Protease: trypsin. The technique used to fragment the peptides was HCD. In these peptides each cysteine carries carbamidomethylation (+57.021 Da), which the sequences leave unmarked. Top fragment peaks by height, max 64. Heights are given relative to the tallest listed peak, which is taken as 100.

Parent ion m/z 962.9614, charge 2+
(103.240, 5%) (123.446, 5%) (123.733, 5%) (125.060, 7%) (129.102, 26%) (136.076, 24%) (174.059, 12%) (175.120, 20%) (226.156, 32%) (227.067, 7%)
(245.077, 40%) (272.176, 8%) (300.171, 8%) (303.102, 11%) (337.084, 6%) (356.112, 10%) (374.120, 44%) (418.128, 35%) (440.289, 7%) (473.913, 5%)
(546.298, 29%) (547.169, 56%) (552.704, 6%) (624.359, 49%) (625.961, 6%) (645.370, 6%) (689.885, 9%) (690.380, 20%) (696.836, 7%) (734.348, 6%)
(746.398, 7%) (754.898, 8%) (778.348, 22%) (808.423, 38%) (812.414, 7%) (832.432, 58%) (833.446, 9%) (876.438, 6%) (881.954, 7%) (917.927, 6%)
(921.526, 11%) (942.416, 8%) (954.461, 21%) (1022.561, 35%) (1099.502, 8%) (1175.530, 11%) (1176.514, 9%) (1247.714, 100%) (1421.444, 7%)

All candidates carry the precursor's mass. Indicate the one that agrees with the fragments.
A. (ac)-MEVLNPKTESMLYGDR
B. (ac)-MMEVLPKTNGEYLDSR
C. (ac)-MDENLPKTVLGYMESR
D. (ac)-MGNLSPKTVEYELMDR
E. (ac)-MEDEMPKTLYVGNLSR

E, i.e. (ac)-MEDEMPKTLYVGNLSR.

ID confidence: very strong, 99%
Fragment annotation:
- 136.076: Imm-Y
- 174.059: b1
- 175.120: y1
- 226.156: int(PK)
- 227.067: int(ED-H2O)
- 245.077: int(ED)
- 303.102: b2
- 356.112: int(EDE-H2O)
- 374.120: int(EDE)
- 418.128: b3
- 440.289: int(PKTL)
- 546.298: y5
- 547.169: b4
- 624.359: y11²⁺
- 645.370: y6
- 689.885: y12²⁺
- 808.423: y7
- 876.438: y15²⁺
- 921.526: y8
- 954.461: p-NH3²⁺
- 1022.561: y9
- 1247.714: y11